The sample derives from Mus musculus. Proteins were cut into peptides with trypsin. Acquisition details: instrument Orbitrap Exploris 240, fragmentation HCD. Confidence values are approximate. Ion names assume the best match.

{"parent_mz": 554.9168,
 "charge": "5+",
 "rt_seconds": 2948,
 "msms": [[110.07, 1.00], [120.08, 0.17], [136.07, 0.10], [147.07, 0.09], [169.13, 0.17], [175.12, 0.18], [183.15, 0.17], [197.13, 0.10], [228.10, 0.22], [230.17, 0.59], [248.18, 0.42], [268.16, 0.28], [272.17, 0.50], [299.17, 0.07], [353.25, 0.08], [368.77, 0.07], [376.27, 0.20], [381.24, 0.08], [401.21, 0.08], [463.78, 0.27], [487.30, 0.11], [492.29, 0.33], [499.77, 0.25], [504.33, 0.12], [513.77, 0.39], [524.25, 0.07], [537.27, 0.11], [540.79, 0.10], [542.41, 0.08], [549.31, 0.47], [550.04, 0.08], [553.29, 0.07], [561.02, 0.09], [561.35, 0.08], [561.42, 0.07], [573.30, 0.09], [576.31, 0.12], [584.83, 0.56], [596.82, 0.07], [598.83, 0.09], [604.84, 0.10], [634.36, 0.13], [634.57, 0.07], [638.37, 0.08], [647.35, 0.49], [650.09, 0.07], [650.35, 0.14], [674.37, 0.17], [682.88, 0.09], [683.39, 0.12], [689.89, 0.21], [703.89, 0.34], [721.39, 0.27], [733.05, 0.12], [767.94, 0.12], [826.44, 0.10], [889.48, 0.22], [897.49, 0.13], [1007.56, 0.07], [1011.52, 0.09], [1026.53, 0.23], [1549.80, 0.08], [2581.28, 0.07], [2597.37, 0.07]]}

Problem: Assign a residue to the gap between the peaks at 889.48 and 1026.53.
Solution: The observed gap, 137.05, agrees with the residue mass of histidine (H), 137.06.

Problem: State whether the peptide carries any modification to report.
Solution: Yes - a TMT 6/10/11-plex tag on K22.

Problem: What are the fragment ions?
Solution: y1 +R = 175.12, y2 +P = 272.17, y3 +E = 401.21, y6^2 +PAK[+229.1629] = 463.78, y7^2 +G = 492.29, y8^2 +N = 549.31, y9^2 +A = 584.83, y10^2 +V = 634.36, y11^2 +P = 682.88, y13^2 +GL = 767.94, b5 = 537.27, b6 +L = 650.35, b7 +A = 721.39, b9 +PA = 889.48, b10 +H = 1026.53, b10^2 = 513.77, b13^2 +PLG = 647.35, b14^2 +L = 703.89, y8-NH3^2 = 540.79, y9-NH3^2 = 576.31, y11-NH3^2 = 674.37, b11-H2O^2 = 553.29, int PV-CO = 169.13, int PV = 197.13, int PLG = 268.16, int GLQ = 299.17, int PLGL = 381.24, int K[+229.1629]E = 487.30, int PAHPLG = 573.30, immonium H = 110.07, intact tag = 230.17, y11^2+i = 683.39

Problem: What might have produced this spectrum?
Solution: TGLQHLAPAHPLGLPVANGPAK[+229.1629]EPR [probable, 90%]

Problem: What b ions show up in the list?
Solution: b5, b6, b7, b9, b10, b13 and b14.